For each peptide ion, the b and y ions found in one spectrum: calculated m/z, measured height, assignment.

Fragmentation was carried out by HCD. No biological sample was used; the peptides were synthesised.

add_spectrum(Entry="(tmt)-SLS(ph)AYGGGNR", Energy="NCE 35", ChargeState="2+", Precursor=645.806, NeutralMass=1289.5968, peaks=[(175.119,100,"y1"),(289.162,5,"y2"),(317.202,80,"b1"),(346.183,10,"y3"),(403.205,14,"y4"),(430.286,43,"b2"),(460.226,39,"y5"),(623.290,29,"y6"),(694.327,61,"y7"),(831.385,7,"b5"),(1116.492,4,"b9")])

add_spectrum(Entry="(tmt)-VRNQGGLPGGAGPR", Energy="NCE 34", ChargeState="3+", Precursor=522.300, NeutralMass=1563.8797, peaks=[(175.119,8,"y1"),(243.174,10,"b2++"),(272.172,2,"y2"),(300.195,11,"b3++"),(306.167,94,"y7++"),(329.193,3,"y3"),(329.239,3,"b1"),(362.709,4,"y8++"),(364.224,8,"b4++"),(391.219,3,"y9++"),(392.735,5,"b5++"),(400.230,2,"y4"),(421.246,20,"b6++"),(457.252,10,"y5"),(477.788,49,"b7++"),(514.273,31,"y6"),(526.314,6,"b8++"),(554.825,11,"b9++"),(583.336,37,"b10++"),(611.326,100,"y7"),(618.854,39,"b11++"),(647.365,56,"b12++"),(695.891,5,"b13++"),(724.410,4,"y8"),(781.432,4,"y9"),(838.453,8,"y10"),(841.484,5,"b6"),(954.568,12,"b7"),(966.512,3,"y11"),(1080.554,2,"y12")])

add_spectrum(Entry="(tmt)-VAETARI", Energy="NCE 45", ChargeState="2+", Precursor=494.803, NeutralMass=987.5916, peaks=[(132.102,14,"y1"),(288.203,8,"y2"),(329.239,53,"b1"),(359.240,6,"y3"),(400.276,41,"b2"),(429.256,47,"b6++"),(460.288,37,"y4"),(529.318,100,"b3"),(589.330,10,"y5"),(630.366,97,"b4"),(660.367,49,"y6"),(701.403,46,"b5")])

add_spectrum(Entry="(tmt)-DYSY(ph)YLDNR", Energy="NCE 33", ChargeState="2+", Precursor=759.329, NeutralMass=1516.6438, peaks=[(175.119,10,"y1"),(289.162,100,"y2"),(345.197,19,"b1"),(404.189,5,"y3"),(508.260,7,"b2"),(517.273,1,"y4"),(595.292,4,"b3"),(680.336,1,"y5"),(838.322,5,"b4"),(1001.385,7,"b5"),(1010.398,3,"y7"),(1114.470,4,"b6"),(1173.461,5,"y8"),(1229.496,25,"b7"),(1343.539,3,"b8")])

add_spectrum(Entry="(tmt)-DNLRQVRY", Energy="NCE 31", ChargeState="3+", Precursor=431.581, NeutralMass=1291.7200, peaks=[(182.081,38,"y1"),(338.182,12,"y2"),(345.197,85,"b1"),(364.716,35,"b4++"),(417.751,14,"y6++"),(428.746,35,"b5++"),(437.251,21,"y3"),(459.240,100,"b2"),(474.772,82,"y7++"),(478.280,33,"b6++"),(565.309,71,"y4"),(572.324,33,"b3")])

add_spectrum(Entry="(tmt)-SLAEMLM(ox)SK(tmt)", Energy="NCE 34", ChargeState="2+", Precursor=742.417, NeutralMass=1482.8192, peaks=[(317.202,61,"b1"),(376.276,49,"y1"),(430.286,75,"b2"),(463.308,56,"y2"),(501.323,55,"b3"),(610.343,23,"y3"),(630.366,100,"b4"),(723.427,20,"y4"),(761.406,72,"b5"),(854.468,17,"y5"),(874.491,55,"b6"),(983.510,11,"y6"),(1021.526,8,"b7"),(1054.547,12,"y7"),(1167.631,4,"y8")])